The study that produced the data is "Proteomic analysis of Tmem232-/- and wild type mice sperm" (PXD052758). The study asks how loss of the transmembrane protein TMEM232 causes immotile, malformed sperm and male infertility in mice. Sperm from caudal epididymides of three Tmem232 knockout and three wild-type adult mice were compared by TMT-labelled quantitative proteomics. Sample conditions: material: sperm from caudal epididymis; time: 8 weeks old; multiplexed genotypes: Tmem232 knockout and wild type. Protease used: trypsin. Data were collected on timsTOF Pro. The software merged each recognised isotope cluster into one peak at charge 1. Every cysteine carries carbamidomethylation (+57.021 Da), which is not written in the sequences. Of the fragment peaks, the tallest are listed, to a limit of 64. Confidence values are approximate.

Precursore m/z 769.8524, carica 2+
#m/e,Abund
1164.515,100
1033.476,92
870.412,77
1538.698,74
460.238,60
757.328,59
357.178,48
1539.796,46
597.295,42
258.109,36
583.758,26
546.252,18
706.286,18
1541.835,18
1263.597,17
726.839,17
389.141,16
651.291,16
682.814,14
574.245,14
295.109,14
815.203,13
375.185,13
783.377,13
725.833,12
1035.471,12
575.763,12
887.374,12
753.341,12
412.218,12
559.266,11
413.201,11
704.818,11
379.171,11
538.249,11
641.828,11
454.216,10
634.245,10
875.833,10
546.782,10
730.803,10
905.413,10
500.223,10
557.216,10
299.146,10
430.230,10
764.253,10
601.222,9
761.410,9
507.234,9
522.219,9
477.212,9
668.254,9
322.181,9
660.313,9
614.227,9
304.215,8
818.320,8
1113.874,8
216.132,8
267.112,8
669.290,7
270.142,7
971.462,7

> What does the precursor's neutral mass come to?
1537.690 Da. Working: subtract the proton mass 1.00728 from the m/z, then multiply by 2.

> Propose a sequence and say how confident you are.
* SSTVMYICHPESK (almost certain)

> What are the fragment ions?
216.13 y2-H2O
258.11 b3-H2O
295.11 int MY
357.18 b4-H2O
375.19 b4
379.17 y6(2+)
460.24 y4
574.25 y9-NH3(2+)
597.30 y5
651.29 b6-H2O
669.29 b6
682.81 y11(2+)
757.33 y6
870.41 y7
1033.48 y8
1164.52 y9
1263.60 y10
1538.70 parent

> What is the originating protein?
Endoplasmic reticulum lectin 1 (Erlec1, Q8VEH8), residues 208 to 220.

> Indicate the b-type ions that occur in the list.
b4 and b6.

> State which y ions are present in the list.
y4, y5, y6, y7, y8, y9, y10 and y11.